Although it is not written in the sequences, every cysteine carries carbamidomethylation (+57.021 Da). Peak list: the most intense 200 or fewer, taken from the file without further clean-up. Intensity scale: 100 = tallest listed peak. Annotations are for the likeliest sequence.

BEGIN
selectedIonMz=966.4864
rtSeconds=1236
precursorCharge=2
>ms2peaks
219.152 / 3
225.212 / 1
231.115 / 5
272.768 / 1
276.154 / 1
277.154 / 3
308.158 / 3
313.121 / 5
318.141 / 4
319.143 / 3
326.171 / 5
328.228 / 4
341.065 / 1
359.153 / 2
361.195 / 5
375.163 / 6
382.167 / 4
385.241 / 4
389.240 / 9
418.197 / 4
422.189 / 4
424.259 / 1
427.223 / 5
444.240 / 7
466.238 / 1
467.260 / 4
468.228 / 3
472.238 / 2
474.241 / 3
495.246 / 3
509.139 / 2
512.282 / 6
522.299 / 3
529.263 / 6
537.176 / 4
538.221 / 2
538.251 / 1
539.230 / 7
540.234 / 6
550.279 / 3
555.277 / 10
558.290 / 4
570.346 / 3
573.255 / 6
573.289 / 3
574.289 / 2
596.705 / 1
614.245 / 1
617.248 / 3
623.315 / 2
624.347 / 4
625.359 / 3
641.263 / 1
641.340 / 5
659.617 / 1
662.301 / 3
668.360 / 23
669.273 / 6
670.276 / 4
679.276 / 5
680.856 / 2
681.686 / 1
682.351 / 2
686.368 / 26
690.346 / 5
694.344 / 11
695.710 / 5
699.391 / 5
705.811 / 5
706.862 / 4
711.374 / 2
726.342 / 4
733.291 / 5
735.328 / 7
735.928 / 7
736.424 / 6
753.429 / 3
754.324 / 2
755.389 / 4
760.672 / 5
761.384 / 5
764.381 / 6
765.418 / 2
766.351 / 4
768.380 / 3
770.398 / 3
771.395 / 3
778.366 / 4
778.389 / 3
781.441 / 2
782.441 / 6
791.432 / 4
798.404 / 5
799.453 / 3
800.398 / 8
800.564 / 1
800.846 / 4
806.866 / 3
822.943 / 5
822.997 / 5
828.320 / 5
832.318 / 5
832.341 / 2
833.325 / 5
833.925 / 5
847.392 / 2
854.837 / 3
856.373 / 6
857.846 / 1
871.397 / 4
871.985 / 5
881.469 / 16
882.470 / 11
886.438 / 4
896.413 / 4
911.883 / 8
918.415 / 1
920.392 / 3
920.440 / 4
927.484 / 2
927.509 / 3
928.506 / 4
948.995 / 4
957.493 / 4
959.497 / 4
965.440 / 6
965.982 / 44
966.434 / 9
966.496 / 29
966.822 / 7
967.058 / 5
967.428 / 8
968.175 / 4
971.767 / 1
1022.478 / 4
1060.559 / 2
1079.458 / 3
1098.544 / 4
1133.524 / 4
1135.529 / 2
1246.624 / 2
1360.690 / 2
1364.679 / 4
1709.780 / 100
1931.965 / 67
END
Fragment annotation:
- y2, 276.154
- b3, 359.153
- y3, 389.240
- b4, 472.238
- b5-H2O, 555.277
- y4-NH3, 558.290
- b5, 573.289
- b5 isotope, 574.289
- b6-H2O, 668.360
- b6, 686.368
- y5, 690.346
- b7-H2O, 781.441
- b7-NH3, 782.441
- b7, 799.453
- y7, 918.415
- b8, 927.509
- prec-H2O²⁺, 957.493
- y9, 1133.524
- y10, 1246.624
- prec, 1931.965
Interpretation: TQELTLLQSNNDWLEK
Probability: 90%
Competing matches: none close
PTMs: none; Molecular formula: C84H134N22O30; Precursor error: -2.8 ppm; Explained intensity: 21%; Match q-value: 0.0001; Protein match: Protein MLP1 (MLP1, Q02455); Protein's organism: Saccharomyces cerevisiae; Observed mass: 1930.958 Da; Stretches of unproven order: T1-E3, D12-W13, E15-K16

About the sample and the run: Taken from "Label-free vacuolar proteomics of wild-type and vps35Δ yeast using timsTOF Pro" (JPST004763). Sample species: Saccharomyces cerevisiae. Digestion was done with trypsin. The instrument in this experiment was timsTOF Pro.